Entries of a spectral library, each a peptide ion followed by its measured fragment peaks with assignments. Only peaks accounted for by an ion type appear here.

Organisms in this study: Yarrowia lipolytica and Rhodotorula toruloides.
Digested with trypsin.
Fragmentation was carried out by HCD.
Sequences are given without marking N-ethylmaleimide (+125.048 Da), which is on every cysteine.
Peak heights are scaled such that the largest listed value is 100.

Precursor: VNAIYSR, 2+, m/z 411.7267
136.075 5% "imm(Y)";
157.133 4% "internal AI-CO";
158.092 6% "y1-NH3";
175.118 14% "y1";
185.128 2% "internal AI";
186.087 5% "internal NA";
186.123 6% "a2";
197.091 16% "b2-NH3";
214.118 37% "b2";
245.124 6% "y2-NH3";
251.102 2% "internal YS";
262.150 8% "y2";
268.129 3% "b3-NH3";
285.155 17% "b3";
299.171 3% "internal NAI";
407.204 3% "y3-H2O";
408.187 9% "y3-NH3";
425.214 78% "y3";
521.272 1% "y4-NH3";
538.298 42% "y4";
591.324 2% "y5-H2O";
592.312 1% "y5-NH3";
609.336 100% "y5";
706.353 13% "y6-NH3";
723.379 69% "y6"
Match confidence: 99%

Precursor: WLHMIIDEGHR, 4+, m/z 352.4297
110.070 41% "imm(H)";
156.591 20% "y2^2";
159.091 39% "imm(W)";
175.118 41% "y1";
185.102 20% "y3^2";
240.618 40% "y4-H2O^2";
307.137 13% "y5^2";
312.177 18% "y2";
369.198 56% "y3";
382.189 49% "internal LHM";
480.230 17% "y4-H2O";
495.273 17% "internal LHMI";
498.241 51% "y4";
613.267 100% "y5";
726.352 32% "y6"
Match confidence: 99%